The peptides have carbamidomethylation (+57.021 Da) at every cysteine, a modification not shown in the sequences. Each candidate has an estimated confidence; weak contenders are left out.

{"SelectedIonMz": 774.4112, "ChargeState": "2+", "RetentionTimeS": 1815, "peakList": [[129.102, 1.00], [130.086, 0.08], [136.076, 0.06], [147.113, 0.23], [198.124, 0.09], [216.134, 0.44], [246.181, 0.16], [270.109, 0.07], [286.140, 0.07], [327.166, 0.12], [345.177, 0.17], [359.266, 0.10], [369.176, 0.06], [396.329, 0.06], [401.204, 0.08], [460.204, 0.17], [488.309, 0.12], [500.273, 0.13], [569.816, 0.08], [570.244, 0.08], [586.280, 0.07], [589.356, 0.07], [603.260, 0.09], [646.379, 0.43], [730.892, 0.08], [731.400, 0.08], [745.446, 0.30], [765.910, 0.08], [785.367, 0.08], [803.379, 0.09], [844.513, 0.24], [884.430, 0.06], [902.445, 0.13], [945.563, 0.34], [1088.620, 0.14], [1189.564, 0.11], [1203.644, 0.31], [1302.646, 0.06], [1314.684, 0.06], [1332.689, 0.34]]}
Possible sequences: {"SKEDE(+14.02)TVVGTELVK": 0.90}
Molecular formula: C66H114N16O26
Matched intensity: 88%
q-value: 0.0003
Measured neutral mass: 1546.808 Da
Fragment annotation: 129.102 -> y1-H2O | 130.086 -> y1-NH3 | 147.113 -> y1 | 198.124 -> b2-H2O | 216.134 -> b2 | 246.181 -> y2 | 327.166 -> b3-H2O | 345.177 -> b3 | 359.266 -> y3 | 401.204 -> internal GTEL | 460.204 -> b4 | 488.309 -> y4 | 586.280 -> b11-H2O++ | 589.356 -> y5 | 603.260 -> b5 | 646.379 -> y6 | 730.892 -> y13++ | 745.446 -> y7 | 785.367 -> b7-H2O | 803.379 -> b7 | 844.513 -> y8 | 884.430 -> b8-H2O | 902.445 -> b8 | 945.563 -> y9 | 1088.620 -> y10 | 1189.564 -> b11 | 1203.644 -> y11 | 1302.646 -> b12 | 1314.684 -> y12-H2O | 1332.689 -> y12

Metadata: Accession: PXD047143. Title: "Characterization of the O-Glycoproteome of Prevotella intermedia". Sample: Prevotella intermedia ATCC 25611 = DSM 20706. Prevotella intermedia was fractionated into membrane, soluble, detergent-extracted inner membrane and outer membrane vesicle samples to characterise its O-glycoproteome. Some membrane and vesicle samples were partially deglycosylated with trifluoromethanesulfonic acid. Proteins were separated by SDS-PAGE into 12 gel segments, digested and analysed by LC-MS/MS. Recorded for this sample: strain: ATCC 25611. Enzyme: trypsin. Recorded on Orbitrap Fusion Lumos.